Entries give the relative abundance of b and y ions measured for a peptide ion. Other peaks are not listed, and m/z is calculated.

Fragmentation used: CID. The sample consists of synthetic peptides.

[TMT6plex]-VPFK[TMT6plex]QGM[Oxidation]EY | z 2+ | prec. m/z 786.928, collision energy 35
329.239  78.0 b1
458.159  3.0 y3
465.812  6.0 b4^2
500.752  2.0 y6^2
529.842  9.0 b5^2
558.352  10.0 b6^2
573.360  4.0 b3
574.286  2.0 y7^2
622.813  25.0 y8^2
631.870  11.0 b7^2
643.239  2.0 y5
696.391  43.0 b8^2
930.618  6.0 b4
1000.497  7.0 y6
1058.676  2.0 b5
1115.698  1.0 b6
1147.566  2.0 y7
1244.618  100.0 y8

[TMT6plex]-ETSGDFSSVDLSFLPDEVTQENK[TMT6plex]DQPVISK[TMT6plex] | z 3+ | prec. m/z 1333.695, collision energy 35
376.276  1.7 y1
463.308  8.5 y2
547.292  3.4 b3
576.392  8.5 y3
675.460  1.7 y4
686.932  3.4 y8^2
719.341  35.6 b5
743.953  6.8 y9^2
772.513  18.6 y5
808.475  5.1 y10^2
866.409  8.5 b6
872.504  3.4 y11^2
900.572  28.8 y6
923.028  6.8 y12^2
953.441  11.9 b7
972.562  11.9 y13^2
1015.599  6.8 y7
1037.083  49.1 y14^2
1040.473  8.5 b8
1094.597  6.8 y15^2
1143.123  78.0 y16^2
1199.665  20.3 y17^2
1254.569  72.9 b10
1273.199  18.6 y18^2
1316.715  15.3 y19^2
1367.653  15.3 b11
1372.856  45.8 y8
1430.771  20.3 y21^2
1454.685  10.2 b12
1480.305  5.1 y22^2
1486.899  5.1 y9
1492.742  8.5 b23^2
1523.821  6.8 y23^2
1550.256  100.0 b24^2
1567.337  6.8 y24^2
1601.753  15.3 b13
1614.285  39.0 b25^2
1615.942  10.2 y10
1640.871  55.9 y25^2
1698.385  5.1 y26^2
1712.346  8.5 b27^2
1714.837  44.1 b14
1726.896  10.2 y27^2
1744.000  3.4 y11
1768.888  5.1 b28^2
1770.411  5.1 y28^2
1811.890  3.4 b15
1812.404  6.8 b29^2
1820.935  5.1 y29^2
1845.048  5.1 y12
1926.917  20.3 b16
1944.117  1.7 y13

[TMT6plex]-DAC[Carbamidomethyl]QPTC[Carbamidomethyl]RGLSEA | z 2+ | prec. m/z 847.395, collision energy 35
306.130  1.0 y3
345.197  54.0 b1
416.234  13.0 b2
476.235  1.0 y5
576.265  24.0 b3
609.781  27.0 b8^2
632.336  10.0 y6
638.292  13.0 b9^2
639.782  3.0 y11^2
675.300  5.0 y12^2
694.834  31.0 b10^2
704.323  82.0 b4
738.350  29.0 b11^2
792.367  15.0 y7
801.376  29.0 b5
802.872  100.0 b12^2
893.415  5.0 y8
902.424  16.0 b6
990.467  74.0 y9
1062.455  11.0 b7
1118.526  9.0 y10
1218.556  1.0 b8
1278.557  21.0 y11
1349.594  86.0 y12
1388.661  1.0 b10

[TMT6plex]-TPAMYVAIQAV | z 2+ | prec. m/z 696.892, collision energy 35
317.182  20.0 y3
430.266  10.0 y4
499.308  10.0 b3
501.303  20.0 y5
600.372  20.0 y6
630.348  20.0 b4
793.412  30.0 b5
892.480  60.0 b6
963.517  70.0 b7
1076.601  100.0 b8

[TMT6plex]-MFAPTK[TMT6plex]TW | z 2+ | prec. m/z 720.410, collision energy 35
306.145  1.0 y2
361.211  40.0 b1
431.255  4.0 y5^2
508.279  55.0 b2
540.308  1.0 y7^2
567.841  25.0 b6^2
579.316  81.0 b3
618.365  82.0 b7^2
663.403  9.0 y3
676.369  6.0 b4
764.450  6.0 y4
777.417  6.0 b5
861.503  100.0 y5
932.540  45.0 y6
1079.609  49.0 y7

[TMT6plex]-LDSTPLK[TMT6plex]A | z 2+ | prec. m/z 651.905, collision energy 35
329.228  3.0 y4^2
343.254  49.0 b1
423.268  1.0 y6^2
447.313  18.0 y2
458.281  83.0 b2
480.782  4.0 y7^2
545.313  21.0 b3
560.397  6.0 y3
607.381  100.0 b7^2
646.361  4.0 b4
657.450  43.0 y4
743.414  2.0 b5
758.497  14.0 y5
845.529  68.0 y6
856.498  12.0 b6
960.556  42.0 y7

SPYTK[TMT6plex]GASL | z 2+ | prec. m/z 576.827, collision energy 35
185.092  3.0 b2
219.134  16.0 y2
290.171  2.0 y3
347.193  4.0 y4
348.155  13.0 b3
352.729  2.0 y5^2
403.734  18.0 b5^2
432.245  15.0 b6^2
449.203  18.0 b4
467.763  64.0 b7^2
484.784  36.0 y7^2
511.279  100.0 b8^2
533.311  22.0 y8^2
704.450  23.0 y5
805.498  40.0 y6
806.461  55.0 b5
863.482  6.0 b6
934.520  29.0 b7
968.561  12.0 y7

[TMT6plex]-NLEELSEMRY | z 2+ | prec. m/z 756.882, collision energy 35
338.182  2.0 y2
343.152  3.0 y5^2
344.213  16.0 b1
457.297  11.0 b2
464.216  1.0 y7^2
469.223  61.0 y3
528.737  7.0 y8^2
585.279  2.0 y9^2
586.340  28.0 b3
598.265  3.0 y4
666.345  100.0 b9^2
685.297  8.0 y5
715.382  42.0 b4
798.381  24.0 y6
828.466  26.0 b5
915.498  16.0 b6
927.424  24.0 y7
1044.541  64.0 b7
1056.467  19.0 y8
1169.551  16.0 y9
1175.582  11.0 b8

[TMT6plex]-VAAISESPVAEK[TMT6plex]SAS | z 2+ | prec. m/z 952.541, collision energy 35
329.239  24.0 b1
400.276  36.0 b2
471.313  69.0 b3
552.809  1.0 y9^2
584.397  59.0 b4
621.377  30.0 y4
660.846  5.0 y11^2
671.429  24.0 b5
717.388  2.0 y12^2
750.419  14.0 y5
752.906  2.0 y13^2
788.425  5.0 y14^2
800.472  57.0 b6
821.457  39.0 y6
864.501  38.0 b13^2
887.504  68.0 b7
900.019  72.0 b14^2
920.525  95.0 y7
984.556  1.0 b8
1017.578  75.0 y8
1083.625  15.0 b9
1104.610  69.0 y9
1154.662  12.0 b10
1233.652  24.0 y10
1283.704  20.0 b11
1320.684  100.0 y11
1433.769  38.0 y12
1504.806  29.0 y13
1575.843  47.0 y14
1727.994  1.0 b13